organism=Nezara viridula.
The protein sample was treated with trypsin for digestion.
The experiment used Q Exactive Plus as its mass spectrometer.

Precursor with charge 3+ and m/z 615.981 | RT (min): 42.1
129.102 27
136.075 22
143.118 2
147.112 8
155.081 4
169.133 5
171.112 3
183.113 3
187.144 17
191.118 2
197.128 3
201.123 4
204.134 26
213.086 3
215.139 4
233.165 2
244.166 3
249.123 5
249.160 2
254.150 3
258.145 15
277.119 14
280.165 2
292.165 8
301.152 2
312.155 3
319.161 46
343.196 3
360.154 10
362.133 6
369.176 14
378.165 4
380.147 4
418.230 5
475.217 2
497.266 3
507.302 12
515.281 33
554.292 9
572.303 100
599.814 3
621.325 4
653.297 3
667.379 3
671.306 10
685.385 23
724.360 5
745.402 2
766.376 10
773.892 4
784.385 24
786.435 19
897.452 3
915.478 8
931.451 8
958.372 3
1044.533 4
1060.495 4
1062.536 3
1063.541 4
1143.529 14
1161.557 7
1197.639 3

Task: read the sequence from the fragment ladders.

Converting the precursor at m/z 615.981 (3+) to neutral mass gives 1844.921 Da.

Beginning at water plus a proton (19.018), read the y ions from the C-terminus:
y1 147.112: +128.094 = K
y2 204.134: +57.022 = G
y3 319.161: +115.027 = tentatively D
y4 418.230: +99.069 = V
y5 515.281: +97.051 = P
y6 572.303: +57.022 = G
y7 685.385: +113.082 = L/I
y8 786.435: +101.050 = T
y9 915.478: +129.043 = E
y10 1062.536: +147.058 = F
MH+ - last y ion: 783.39 = a gap that this step does not resolve

The b series is read from the N-terminus and starts from a proton (1.007):
b2 292.165: +291.158 = possibly K + Y (order not shown)
b? 671.306: +379.141 = a gap that this step does not resolve
b? 784.385: +113.079 = L/I
b? 931.451: +147.066 = F
b? 1060.495: +129.044 = E

Reading, N- to C-terminus: (291.158 Da)(379.141 Da)LFETLGPV(115.027 Da)GK (unresolved stretches are given as masses). L stands for leucine or isoleucine, which have the same mass.

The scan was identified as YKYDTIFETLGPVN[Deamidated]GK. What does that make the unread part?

291.158: YK, 291.158 by calculation
379.141: YDT, 379.138 by calculation
115.027: N[Deamidated], 115.027 by calculation
Calculated mass 1844.920 Da; observed 1844.921 Da.

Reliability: 0.98
Labelled peaks: 147.112 (y1) | 204.134 (y2) | 319.161 (y3) | 418.230 (y4) | 515.281 (y5) | 258.145 (y5^2) | 572.303 (y6) | 685.385 (y7) | 343.196 (y7^2) | 786.435 (y8) | 915.478 (y9) | 1062.536 (y10) | 292.165 (b2) | 671.306 (b5) | 784.385 (b6) | 931.451 (b7) | 1060.495 (b8) | 129.102 (y1-H2O) | 301.152 (y3-H2O) | 1044.533 (y10-H2O) | 277.119 (b4-NH3^2) | 653.297 (b5-H2O) | 766.376 (b6-H2O) | 1143.529 (b9-H2O) | 143.118 (int. LG-CO) | 155.081 (int. GP) | 169.133 (int. PV-CO) | 171.112 (int. LG) | 187.144 (int. TI-CO) | 197.128 (int. PV) | 215.139 (int. TI) | 254.150 (int. GPV) | 312.155 (int. PVN[Deamidated]) | 360.154 (int. FET-H2O) | 362.133 (int. YDT-H2O) | 369.176 (int. GPVN[Deamidated]) | 378.165 (int. FET) | 380.147 (int. YDT) | 136.075 (immonium Y) | 1063.541 (y10 M+1)